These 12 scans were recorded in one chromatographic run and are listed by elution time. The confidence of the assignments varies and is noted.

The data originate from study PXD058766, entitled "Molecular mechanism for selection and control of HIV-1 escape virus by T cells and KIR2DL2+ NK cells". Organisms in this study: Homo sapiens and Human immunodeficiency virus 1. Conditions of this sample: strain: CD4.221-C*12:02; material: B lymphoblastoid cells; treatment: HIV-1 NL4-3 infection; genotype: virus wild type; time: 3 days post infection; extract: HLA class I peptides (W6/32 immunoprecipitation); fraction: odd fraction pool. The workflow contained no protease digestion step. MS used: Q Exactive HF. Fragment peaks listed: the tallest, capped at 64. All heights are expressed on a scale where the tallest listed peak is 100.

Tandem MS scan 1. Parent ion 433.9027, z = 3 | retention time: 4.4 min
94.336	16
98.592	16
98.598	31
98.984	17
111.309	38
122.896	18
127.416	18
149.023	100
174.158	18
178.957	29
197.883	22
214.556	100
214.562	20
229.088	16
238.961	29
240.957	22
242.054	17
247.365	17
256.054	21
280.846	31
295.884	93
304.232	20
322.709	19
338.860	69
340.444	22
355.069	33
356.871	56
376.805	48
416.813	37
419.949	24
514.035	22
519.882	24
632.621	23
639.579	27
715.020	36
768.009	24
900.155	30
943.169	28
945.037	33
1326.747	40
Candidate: unknown

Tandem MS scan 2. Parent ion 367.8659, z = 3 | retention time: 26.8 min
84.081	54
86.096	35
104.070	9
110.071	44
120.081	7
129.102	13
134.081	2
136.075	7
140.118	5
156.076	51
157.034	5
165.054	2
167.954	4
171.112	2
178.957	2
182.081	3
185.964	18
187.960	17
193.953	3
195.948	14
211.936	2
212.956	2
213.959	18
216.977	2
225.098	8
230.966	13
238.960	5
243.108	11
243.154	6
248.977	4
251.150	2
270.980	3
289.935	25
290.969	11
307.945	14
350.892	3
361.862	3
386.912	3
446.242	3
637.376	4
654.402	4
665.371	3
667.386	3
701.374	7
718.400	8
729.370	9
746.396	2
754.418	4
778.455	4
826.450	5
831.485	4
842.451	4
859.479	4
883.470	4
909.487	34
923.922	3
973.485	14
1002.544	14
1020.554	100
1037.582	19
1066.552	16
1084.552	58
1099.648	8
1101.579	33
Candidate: KM(+15.99)RGGSILSH
P(correct): 0.90
Ion assignments:
84.081	54	imm. K-NH3
86.096	35	imm. L/I
104.070	9	n/a
110.071	44	imm. H
120.081	7	n/a
129.102	13	n/a
134.081	2	n/a
136.075	7	n/a
140.118	5	n/a
156.076	51	y1
157.034	5	n/a
165.054	2	n/a
167.954	4	n/a
171.112	2	n/a
178.957	2	n/a
182.081	3	n/a
185.964	18	n/a
187.960	17	n/a
193.953	3	n/a
195.948	14	n/a
211.936	2	n/a
212.956	2	n/a
213.959	18	n/a
216.977	2	n/a
225.098	8	y2-H2O
230.966	13	n/a
238.960	5	n/a
243.108	11	y2
243.154	6	n/a
248.977	4	n/a
251.150	2	n/a
270.980	3	n/a
289.935	25	n/a
290.969	11	n/a
307.945	14	n/a
350.892	3	n/a
361.862	3	parent-H2O 3+
386.912	3	n/a
446.242	3	n/a
637.376	4	n/a
654.402	4	n/a
665.371	3	n/a
667.386	3	n/a
701.374	7	n/a
718.400	8	a7
729.370	9	b7-NH3
746.396	2	b7
754.418	4	n/a
778.455	4	n/a
826.450	5	y8
831.485	4	a8
842.451	4	b8-NH3
859.479	4	b8
883.470	4	n/a
909.487	34	y9-CH4SO
923.922	3	n/a
973.485	14	y9
1002.544	14	n/a
1020.554	100	n/a
1037.582	19	n/a
1066.552	16	n/a
1084.552	58	n/a
1099.648	8	n/a
1101.579	33	parent

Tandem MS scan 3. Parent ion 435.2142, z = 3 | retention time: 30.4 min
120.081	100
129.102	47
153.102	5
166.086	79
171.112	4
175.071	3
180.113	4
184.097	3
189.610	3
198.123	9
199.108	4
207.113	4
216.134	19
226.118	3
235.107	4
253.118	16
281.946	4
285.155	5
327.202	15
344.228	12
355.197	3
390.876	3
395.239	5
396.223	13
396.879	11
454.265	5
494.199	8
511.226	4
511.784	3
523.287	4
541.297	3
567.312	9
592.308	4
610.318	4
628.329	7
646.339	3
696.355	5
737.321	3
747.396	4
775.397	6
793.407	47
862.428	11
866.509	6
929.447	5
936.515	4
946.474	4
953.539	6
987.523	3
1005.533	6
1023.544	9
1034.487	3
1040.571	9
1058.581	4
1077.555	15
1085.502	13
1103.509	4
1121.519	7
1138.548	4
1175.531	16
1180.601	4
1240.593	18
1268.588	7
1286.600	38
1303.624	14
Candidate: no confident match

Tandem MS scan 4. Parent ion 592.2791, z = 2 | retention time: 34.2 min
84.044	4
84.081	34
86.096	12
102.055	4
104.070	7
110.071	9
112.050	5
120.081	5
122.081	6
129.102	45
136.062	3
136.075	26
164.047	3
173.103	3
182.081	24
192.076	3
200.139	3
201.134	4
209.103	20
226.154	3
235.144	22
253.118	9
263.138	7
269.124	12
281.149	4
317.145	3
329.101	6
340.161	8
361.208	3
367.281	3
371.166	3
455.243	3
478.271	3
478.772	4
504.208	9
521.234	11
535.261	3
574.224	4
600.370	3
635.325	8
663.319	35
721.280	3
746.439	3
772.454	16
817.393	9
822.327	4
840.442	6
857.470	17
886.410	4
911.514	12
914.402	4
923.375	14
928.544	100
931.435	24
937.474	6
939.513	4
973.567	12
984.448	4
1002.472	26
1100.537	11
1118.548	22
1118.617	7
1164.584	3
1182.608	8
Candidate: ASYRGQPGNAY
P(correct): 0.95
Ion assignments:
84.044	4	imm. Q-NH3
84.081	34	n/a
86.096	12	n/a
102.055	4	n/a
104.070	7	n/a
110.071	9	n/a
112.050	5	n/a
120.081	5	n/a
122.081	6	n/a
129.102	45	n/a
136.062	3	n/a
136.075	26	imm. Y
164.047	3	n/a
173.103	3	n/a
182.081	24	y1
192.076	3	n/a
200.139	3	n/a
201.134	4	n/a
209.103	20	n/a
226.154	3	n/a
235.144	22	n/a
253.118	9	y2
263.138	7	n/a
269.124	12	internal PGN
281.149	4	n/a
317.145	3	n/a
329.101	6	n/a
340.161	8	internal GQPG
361.208	3	n/a
367.281	3	n/a
371.166	3	n/a
455.243	3	n/a
478.271	3	n/a
478.772	4	n/a
504.208	9	y5-NH3
521.234	11	y5
535.261	3	b5
574.224	4	n/a
600.370	3	n/a
635.325	8	a6
663.319	35	b6
721.280	3	n/a
746.439	3	n/a
772.454	16	n/a
817.393	9	b8
822.327	4	n/a
840.442	6	n/a
857.470	17	n/a
886.410	4	n/a
911.514	12	n/a
914.402	4	b9-NH3
923.375	14	n/a
928.544	100	n/a
931.435	24	b9
937.474	6	n/a
939.513	4	n/a
973.567	12	n/a
984.448	4	n/a
1002.472	26	b10
1100.537	11	n/a
1118.548	22	n/a
1118.617	7	n/a
1164.584	3	n/a
1182.608	8	n/a

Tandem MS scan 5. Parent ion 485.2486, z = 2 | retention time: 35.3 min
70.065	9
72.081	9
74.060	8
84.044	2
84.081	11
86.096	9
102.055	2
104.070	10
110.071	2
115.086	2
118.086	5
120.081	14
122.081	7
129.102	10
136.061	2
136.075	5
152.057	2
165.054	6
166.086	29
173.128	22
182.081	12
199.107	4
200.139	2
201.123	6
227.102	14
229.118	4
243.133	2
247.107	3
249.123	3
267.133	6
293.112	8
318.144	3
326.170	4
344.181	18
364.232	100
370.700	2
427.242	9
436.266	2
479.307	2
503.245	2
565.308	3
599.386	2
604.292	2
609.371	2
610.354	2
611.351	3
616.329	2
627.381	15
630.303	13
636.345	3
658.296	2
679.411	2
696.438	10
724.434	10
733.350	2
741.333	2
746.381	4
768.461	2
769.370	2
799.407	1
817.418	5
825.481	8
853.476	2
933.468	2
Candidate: TVKEASSTF
P(correct): 0.70
Ion assignments:
70.065	9	n/a
72.081	9	imm. V
74.060	8	a1
84.044	2	imm. E-H2O
84.081	11	imm. K-NH3
86.096	9	n/a
102.055	2	imm. E
104.070	10	n/a
110.071	2	n/a
115.086	2	n/a
118.086	5	n/a
120.081	14	imm. F
122.081	7	n/a
129.102	10	n/a
136.061	2	n/a
136.075	5	n/a
152.057	2	n/a
165.054	6	n/a
166.086	29	y1
173.128	22	a2
182.081	12	n/a
199.107	4	n/a
200.139	2	n/a
201.123	6	b2
227.102	14	n/a
229.118	4	n/a
243.133	2	n/a
247.107	3	n/a
249.123	3	y2-H2O
267.133	6	y2
293.112	8	n/a
318.144	3	n/a
326.170	4	n/a
344.181	18	n/a
364.232	100	n/a
370.700	2	n/a
427.242	9	n/a
436.266	2	n/a
479.307	2	n/a
503.245	2	n/a
565.308	3	n/a
599.386	2	n/a
604.292	2	n/a
609.371	2	n/a
610.354	2	n/a
611.351	3	n/a
616.329	2	b6
627.381	15	n/a
630.303	13	n/a
636.345	3	n/a
658.296	2	n/a
679.411	2	n/a
696.438	10	n/a
724.434	10	n/a
733.350	2	n/a
741.333	2	n/a
746.381	4	n/a
768.461	2	n/a
769.370	2	y7
799.407	1	n/a
817.418	5	n/a
825.481	8	n/a
853.476	2	n/a
933.468	2	n/a

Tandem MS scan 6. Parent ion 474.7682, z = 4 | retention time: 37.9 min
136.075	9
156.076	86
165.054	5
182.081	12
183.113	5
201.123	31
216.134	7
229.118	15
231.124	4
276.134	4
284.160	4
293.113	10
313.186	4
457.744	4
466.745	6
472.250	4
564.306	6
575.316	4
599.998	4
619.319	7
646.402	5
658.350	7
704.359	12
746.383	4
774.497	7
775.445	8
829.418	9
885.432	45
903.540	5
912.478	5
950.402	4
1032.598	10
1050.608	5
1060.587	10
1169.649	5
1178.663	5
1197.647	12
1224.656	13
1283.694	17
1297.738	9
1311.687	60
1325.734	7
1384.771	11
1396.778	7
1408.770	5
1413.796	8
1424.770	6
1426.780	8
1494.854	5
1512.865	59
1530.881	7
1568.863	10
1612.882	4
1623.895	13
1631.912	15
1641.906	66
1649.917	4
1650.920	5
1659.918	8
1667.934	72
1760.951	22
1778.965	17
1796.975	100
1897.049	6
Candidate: VEVYRVKKFQFTSKH
P(correct): 0.95
Ion assignments:
136.075	9	imm. Y
156.076	86	y1
165.054	5	n/a
182.081	12	n/a
183.113	5	n/a
201.123	31	a2
216.134	7	n/a
229.118	15	b2
231.124	4	n/a
276.134	4	n/a
284.160	4	n/a
293.113	10	n/a
313.186	4	n/a
457.744	4	n/a
466.745	6	n/a
472.250	4	y4
564.306	6	n/a
575.316	4	n/a
599.998	4	n/a
619.319	7	y5
646.402	5	n/a
658.350	7	n/a
704.359	12	n/a
746.383	4	n/a
774.497	7	n/a
775.445	8	n/a
829.418	9	n/a
885.432	45	n/a
903.540	5	n/a
912.478	5	n/a
950.402	4	n/a
1032.598	10	n/a
1050.608	5	n/a
1060.587	10	n/a
1169.649	5	n/a
1178.663	5	n/a
1197.647	12	n/a
1224.656	13	n/a
1283.694	17	n/a
1297.738	9	n/a
1311.687	60	n/a
1325.734	7	n/a
1384.771	11	n/a
1396.778	7	n/a
1408.770	5	n/a
1413.796	8	n/a
1424.770	6	n/a
1426.780	8	n/a
1494.854	5	n/a
1512.865	59	n/a
1530.881	7	n/a
1568.863	10	y12
1612.882	4	b13
1623.895	13	n/a
1631.912	15	n/a
1641.906	66	n/a
1649.917	4	y13-H2O
1650.920	5	y13-NH3
1659.918	8	n/a
1667.934	72	y13
1760.951	22	n/a
1778.965	17	y14-H2O
1796.975	100	y14
1897.049	6	n/a

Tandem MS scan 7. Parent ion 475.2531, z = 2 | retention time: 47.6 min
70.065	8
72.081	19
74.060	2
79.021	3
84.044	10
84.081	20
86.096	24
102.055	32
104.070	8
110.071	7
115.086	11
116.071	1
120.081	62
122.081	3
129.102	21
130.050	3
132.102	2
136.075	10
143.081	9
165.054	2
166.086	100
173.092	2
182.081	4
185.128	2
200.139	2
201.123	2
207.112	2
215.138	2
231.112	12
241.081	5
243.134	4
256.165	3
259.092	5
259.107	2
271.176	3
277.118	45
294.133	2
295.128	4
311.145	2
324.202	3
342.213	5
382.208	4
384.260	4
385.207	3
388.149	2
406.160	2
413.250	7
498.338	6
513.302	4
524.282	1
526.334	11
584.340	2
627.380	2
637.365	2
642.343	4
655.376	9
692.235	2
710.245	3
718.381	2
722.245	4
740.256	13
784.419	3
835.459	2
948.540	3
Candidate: AAKAALEEF
P(correct): 0.98
Ion assignments:
70.065	8	n/a
72.081	19	n/a
74.060	2	n/a
79.021	3	n/a
84.044	10	imm. E-H2O
84.081	20	imm. K-NH3
86.096	24	imm. L/I
102.055	32	imm. E
104.070	8	n/a
110.071	7	n/a
115.086	11	a2
116.071	1	n/a
120.081	62	imm. F
122.081	3	n/a
129.102	21	n/a
130.050	3	n/a
132.102	2	n/a
136.075	10	n/a
143.081	9	b2
165.054	2	n/a
166.086	100	y1
173.092	2	n/a
182.081	4	n/a
185.128	2	internal AL
200.139	2	internal AK
201.123	2	n/a
207.112	2	n/a
215.138	2	internal LE-CO
231.112	12	n/a
241.081	5	internal EE-H2O
243.134	4	internal LE
256.165	3	internal AAL
259.092	5	internal EE
259.107	2	n/a
271.176	3	b3
277.118	45	y2-H2O
294.133	2	n/a
295.128	4	y2
311.145	2	n/a
324.202	3	b4-H2O
342.213	5	b4
382.208	4	n/a
384.260	4	internal KAAL
385.207	3	internal AALE
388.149	2	n/a
406.160	2	y3-H2O
413.250	7	b5
498.338	6	a6
513.302	4	n/a
524.282	1	n/a
526.334	11	b6
584.340	2	n/a
627.380	2	a7
637.365	2	b7-H2O
642.343	4	n/a
655.376	9	b7
692.235	2	n/a
710.245	3	n/a
718.381	2	n/a
722.245	4	n/a
740.256	13	n/a
784.419	3	b8
835.459	2	n/a
948.540	3	n/a

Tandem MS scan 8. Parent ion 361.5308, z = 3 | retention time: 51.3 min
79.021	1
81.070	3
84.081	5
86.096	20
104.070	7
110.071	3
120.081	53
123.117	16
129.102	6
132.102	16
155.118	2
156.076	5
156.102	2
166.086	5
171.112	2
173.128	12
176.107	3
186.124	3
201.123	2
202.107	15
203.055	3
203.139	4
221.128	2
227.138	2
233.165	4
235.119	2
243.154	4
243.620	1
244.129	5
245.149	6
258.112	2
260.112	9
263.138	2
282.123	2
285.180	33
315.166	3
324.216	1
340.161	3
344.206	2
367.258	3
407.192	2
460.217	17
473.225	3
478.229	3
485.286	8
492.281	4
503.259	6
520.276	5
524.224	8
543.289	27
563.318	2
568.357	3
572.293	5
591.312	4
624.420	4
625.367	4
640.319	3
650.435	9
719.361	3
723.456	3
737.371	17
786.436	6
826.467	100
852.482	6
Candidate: no peptide assigned

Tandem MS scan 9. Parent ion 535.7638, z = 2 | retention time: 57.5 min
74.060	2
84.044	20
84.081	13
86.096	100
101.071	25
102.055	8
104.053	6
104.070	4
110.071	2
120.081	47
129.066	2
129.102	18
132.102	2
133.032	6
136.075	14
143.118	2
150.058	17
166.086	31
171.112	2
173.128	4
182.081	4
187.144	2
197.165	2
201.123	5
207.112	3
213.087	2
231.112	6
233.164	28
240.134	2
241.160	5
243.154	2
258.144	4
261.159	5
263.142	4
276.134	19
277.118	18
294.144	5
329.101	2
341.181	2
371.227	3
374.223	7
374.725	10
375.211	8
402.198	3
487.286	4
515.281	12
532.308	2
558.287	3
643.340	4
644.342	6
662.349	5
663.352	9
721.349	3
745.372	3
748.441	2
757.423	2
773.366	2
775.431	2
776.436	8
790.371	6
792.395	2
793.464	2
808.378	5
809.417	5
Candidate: SIGSGGVYSMI
P(correct): 0.85
Ion assignments:
74.060	2	n/a
84.044	20	n/a
84.081	13	n/a
86.096	100	imm. L/I
101.071	25	n/a
102.055	8	n/a
104.053	6	imm. M
104.070	4	n/a
110.071	2	n/a
120.081	47	n/a
129.066	2	n/a
129.102	18	n/a
132.102	2	y1
133.032	6	n/a
136.075	14	imm. Y
143.118	2	n/a
150.058	17	n/a
166.086	31	n/a
171.112	2	n/a
173.128	4	a2
182.081	4	n/a
187.144	2	n/a
197.165	2	n/a
201.123	5	b2
207.112	3	n/a
213.087	2	n/a
231.112	6	n/a
233.164	28	n/a
240.134	2	b3-H2O
241.160	5	n/a
243.154	2	n/a
258.144	4	b3
261.159	5	n/a
263.142	4	y2
276.134	19	n/a
277.118	18	n/a
294.144	5	n/a
329.101	2	n/a
341.181	2	n/a
371.227	3	n/a
374.223	7	n/a
374.725	10	n/a
375.211	8	n/a
402.198	3	b5
487.286	4	n/a
515.281	12	n/a
532.308	2	n/a
558.287	3	b7
643.340	4	n/a
644.342	6	n/a
662.349	5	n/a
663.352	9	n/a
721.349	3	b8
745.372	3	n/a
748.441	2	n/a
757.423	2	n/a
773.366	2	n/a
775.431	2	n/a
776.436	8	n/a
790.371	6	b9-H2O
792.395	2	n/a
793.464	2	n/a
808.378	5	b9
809.417	5	n/a

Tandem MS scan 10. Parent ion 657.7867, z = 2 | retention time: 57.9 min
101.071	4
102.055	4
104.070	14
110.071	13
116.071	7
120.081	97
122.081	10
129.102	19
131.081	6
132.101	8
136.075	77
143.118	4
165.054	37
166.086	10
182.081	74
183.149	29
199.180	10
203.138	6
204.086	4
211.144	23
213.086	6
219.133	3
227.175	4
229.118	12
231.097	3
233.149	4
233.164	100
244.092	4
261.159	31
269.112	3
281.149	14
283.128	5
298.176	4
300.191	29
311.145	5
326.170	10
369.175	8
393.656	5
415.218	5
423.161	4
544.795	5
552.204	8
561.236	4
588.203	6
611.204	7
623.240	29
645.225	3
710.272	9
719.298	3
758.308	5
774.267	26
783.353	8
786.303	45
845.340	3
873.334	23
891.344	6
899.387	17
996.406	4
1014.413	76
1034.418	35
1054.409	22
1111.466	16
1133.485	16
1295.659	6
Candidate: FLYGDHDGEVY
P(correct): 0.85
Ion assignments:
101.071	4	n/a
102.055	4	imm. E
104.070	14	n/a
110.071	13	imm. H
116.071	7	n/a
120.081	97	imm. F
122.081	10	n/a
129.102	19	n/a
131.081	6	n/a
132.101	8	n/a
136.075	77	imm. Y
143.118	4	n/a
165.054	37	n/a
166.086	10	n/a
182.081	74	y1
183.149	29	n/a
199.180	10	n/a
203.138	6	n/a
204.086	4	n/a
211.144	23	n/a
213.086	6	n/a
219.133	3	n/a
227.175	4	n/a
229.118	12	internal EV
231.097	3	n/a
233.149	4	n/a
233.164	100	a2
244.092	4	n/a
261.159	31	b2
269.112	3	n/a
281.149	14	y2
283.128	5	n/a
298.176	4	n/a
300.191	29	n/a
311.145	5	n/a
326.170	10	n/a
369.175	8	n/a
393.656	5	n/a
415.218	5	n/a
423.161	4	n/a
544.795	5	n/a
552.204	8	n/a
561.236	4	n/a
588.203	6	n/a
611.204	7	n/a
623.240	29	n/a
645.225	3	n/a
710.272	9	n/a
719.298	3	y6
758.308	5	n/a
774.267	26	n/a
783.353	8	n/a
786.303	45	n/a
845.340	3	n/a
873.334	23	y8-H2O
891.344	6	y8
899.387	17	n/a
996.406	4	n/a
1014.413	76	n/a
1034.418	35	b9
1054.409	22	y9
1111.466	16	n/a
1133.485	16	b10
1295.659	6	n/a

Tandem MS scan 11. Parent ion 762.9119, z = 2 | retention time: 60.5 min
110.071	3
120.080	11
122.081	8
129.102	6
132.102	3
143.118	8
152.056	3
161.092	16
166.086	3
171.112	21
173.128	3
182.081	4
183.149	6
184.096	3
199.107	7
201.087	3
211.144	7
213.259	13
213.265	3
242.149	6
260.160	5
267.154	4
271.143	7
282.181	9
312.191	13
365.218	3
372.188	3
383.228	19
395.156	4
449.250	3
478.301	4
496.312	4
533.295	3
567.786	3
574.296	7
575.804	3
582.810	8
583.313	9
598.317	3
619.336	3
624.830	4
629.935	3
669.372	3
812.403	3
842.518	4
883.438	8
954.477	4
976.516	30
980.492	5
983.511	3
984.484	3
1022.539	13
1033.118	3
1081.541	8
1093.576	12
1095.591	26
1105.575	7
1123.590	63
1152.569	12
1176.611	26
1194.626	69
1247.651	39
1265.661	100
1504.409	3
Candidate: TPLAIQTHNFAAVAA
P(correct): 0.99
Ion assignments:
110.071	3	imm. H
120.080	11	imm. F
122.081	8	n/a
129.102	6	n/a
132.102	3	n/a
143.118	8	n/a
152.056	3	n/a
161.092	16	y2
166.086	3	n/a
171.112	21	a2
173.128	3	n/a
182.081	4	n/a
183.149	6	internal PL-CO
184.096	3	n/a
199.107	7	b2
201.087	3	n/a
211.144	7	internal PL
213.259	13	n/a
213.265	3	n/a
242.149	6	y3-H2O
260.160	5	y3
267.154	4	n/a
271.143	7	n/a
282.181	9	internal PLA
312.191	13	b3
365.218	3	b4-H2O
372.188	3	n/a
383.228	19	b4
395.156	4	n/a
449.250	3	n/a
478.301	4	b5-H2O
496.312	4	b5
533.295	3	n/a
567.786	3	n/a
574.296	7	n/a
575.804	3	n/a
582.810	8	n/a
583.313	9	n/a
598.317	3	y12-H2O 2+
619.336	3	n/a
624.830	4	n/a
629.935	3	n/a
669.372	3	n/a
812.403	3	n/a
842.518	4	n/a
883.438	8	y9-H2O
954.477	4	n/a
976.516	30	b9
980.492	5	n/a
983.511	3	n/a
984.484	3	n/a
1022.539	13	n/a
1033.118	3	n/a
1081.541	8	n/a
1093.576	12	n/a
1095.591	26	a10
1105.575	7	b10-H2O
1123.590	63	b10
1152.569	12	n/a
1176.611	26	b11-H2O
1194.626	69	b11
1247.651	39	b12-H2O
1265.661	100	b12
1504.409	3	n/a

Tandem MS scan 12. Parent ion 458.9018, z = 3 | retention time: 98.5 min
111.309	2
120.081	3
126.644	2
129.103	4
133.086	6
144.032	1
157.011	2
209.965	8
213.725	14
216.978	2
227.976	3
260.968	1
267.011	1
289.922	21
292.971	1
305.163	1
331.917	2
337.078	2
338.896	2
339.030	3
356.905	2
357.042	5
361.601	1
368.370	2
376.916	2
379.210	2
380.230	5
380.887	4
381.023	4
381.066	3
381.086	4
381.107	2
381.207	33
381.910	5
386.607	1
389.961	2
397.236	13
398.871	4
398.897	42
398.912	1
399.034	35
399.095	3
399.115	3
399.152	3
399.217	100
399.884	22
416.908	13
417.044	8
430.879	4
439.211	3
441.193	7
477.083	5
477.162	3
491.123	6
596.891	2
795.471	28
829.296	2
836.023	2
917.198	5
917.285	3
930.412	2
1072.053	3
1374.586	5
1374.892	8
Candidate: no reliable match